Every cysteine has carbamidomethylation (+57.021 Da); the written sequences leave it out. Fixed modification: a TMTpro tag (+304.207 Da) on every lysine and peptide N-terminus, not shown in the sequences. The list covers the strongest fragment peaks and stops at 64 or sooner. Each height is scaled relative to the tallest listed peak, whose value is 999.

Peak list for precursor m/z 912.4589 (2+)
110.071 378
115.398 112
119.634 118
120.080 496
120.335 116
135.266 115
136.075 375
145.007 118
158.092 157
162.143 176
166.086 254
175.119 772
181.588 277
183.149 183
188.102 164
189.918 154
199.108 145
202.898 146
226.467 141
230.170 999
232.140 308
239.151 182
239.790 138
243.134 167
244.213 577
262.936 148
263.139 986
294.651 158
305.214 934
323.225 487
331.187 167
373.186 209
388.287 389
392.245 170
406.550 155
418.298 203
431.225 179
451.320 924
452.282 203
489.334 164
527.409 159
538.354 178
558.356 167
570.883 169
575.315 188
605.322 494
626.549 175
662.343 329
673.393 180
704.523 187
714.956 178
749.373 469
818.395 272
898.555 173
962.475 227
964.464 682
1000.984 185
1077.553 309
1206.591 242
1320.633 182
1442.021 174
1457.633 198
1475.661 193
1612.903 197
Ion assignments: y1 +F 166.09, y2 +P 263.14, b3 +GQD 605.32, b4 +G 662.34, b5 +S 749.37, b7 +SQ 964.46, b8 +I 1077.55, b9 +E 1206.59, b10 +N 1320.63, y3-H2O 373.19, b6-H2O 818.40, imm. F 120.08, cleaved tag 305.21
Suggested sequence: GQDGSSQIENIQPF
Match confidence: secure, 99%
Molecular formula: C72[13C]7H123N19[15N]2O28 | Theoretical neutral mass: 1822.9022 Da | Precursor mass error: +0.6 ppm | Explained intensity: 32% | Bond coverage: 9 of 13 | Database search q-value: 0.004 | Source protein: Signal transducer and transcription activator 6 (Stat6, P52633) | Organism: Mus musculus | Observed mass: 1822.903 Da | Stretches of unproven order: G1-D3, S6-Q7, I11-Q12

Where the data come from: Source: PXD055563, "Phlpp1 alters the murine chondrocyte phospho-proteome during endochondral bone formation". The biological source of the sample is Mus musculus. Sample conditions: material: chondrocytes; extract: total protein (unenriched); fraction: 04. Proteins were proteolysed with trypsin. Source instrument: Orbitrap Fusion Lumos.